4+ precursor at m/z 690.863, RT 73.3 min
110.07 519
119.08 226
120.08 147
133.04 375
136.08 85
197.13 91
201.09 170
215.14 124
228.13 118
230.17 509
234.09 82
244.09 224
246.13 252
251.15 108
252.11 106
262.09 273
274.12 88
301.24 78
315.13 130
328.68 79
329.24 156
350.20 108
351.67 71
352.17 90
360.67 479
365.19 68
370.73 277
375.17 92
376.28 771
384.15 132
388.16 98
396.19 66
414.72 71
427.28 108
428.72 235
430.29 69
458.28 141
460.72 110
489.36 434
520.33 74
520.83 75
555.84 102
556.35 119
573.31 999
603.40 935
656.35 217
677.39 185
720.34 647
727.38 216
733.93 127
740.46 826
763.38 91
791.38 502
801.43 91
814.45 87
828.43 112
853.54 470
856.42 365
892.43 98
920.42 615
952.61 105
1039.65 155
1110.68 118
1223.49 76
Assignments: y1 376.28, y2 489.36, y3 603.40, y4 740.46, y4^2 370.73, y5 853.54, y5^2 427.28, y6 952.61, y7 1039.65, y7^2 520.33, y8 1110.68, y8^2 555.84, y10^2 677.39, y11^2 733.93, b1 329.24, b2 458.28, b3 573.31, b4 720.34, b5 791.38, b6 920.42, b4-CH4SO 656.35, b5-CH4SO 727.38, b6-CH4SO 856.42, a1 301.24, a2 430.29, a5 763.38, a6 892.43, internal LT-H2O 197.13, internal AE 201.09, internal LT 215.14, internal LN 228.13, internal TC[Carbamidomethyl]-CO 234.09, internal NE 244.09, internal C[Carbamidomethyl]L-CO 246.13, internal LH 251.15, internal HN 252.11, internal TC[Carbamidomethyl] 262.09, internal C[Carbamidomethyl]L 274.12, internal NEA 315.13, internal LHN 365.19, internal LTC[Carbamidomethyl] 375.17, internal C[Carbamidomethyl]LN 388.16, imm H 110.07, imm C(cam) 133.04, whole tag 230.17, y7^2 13C 520.83, y8^2 13C 556.35
First choice: [TMT6plex]-VEDM[Oxidation]AELTC[Carbamidomethyl]LNEASVLHNIK[TMT6plex] - 99%
Elemental formula: C112[13C]8H200N28[15N]2O39S2 | Share of listed intensity explained: 85% | Observed mass: 2759.423 Da | Stretches of unproven order: L7-C9, N11-E12

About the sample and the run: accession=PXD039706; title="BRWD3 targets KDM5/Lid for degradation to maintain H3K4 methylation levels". The sample was prepared from Drosophila melanogaster. Cleaved with trypsin. Instrument = Orbitrap Fusion; fragmentation = HCD.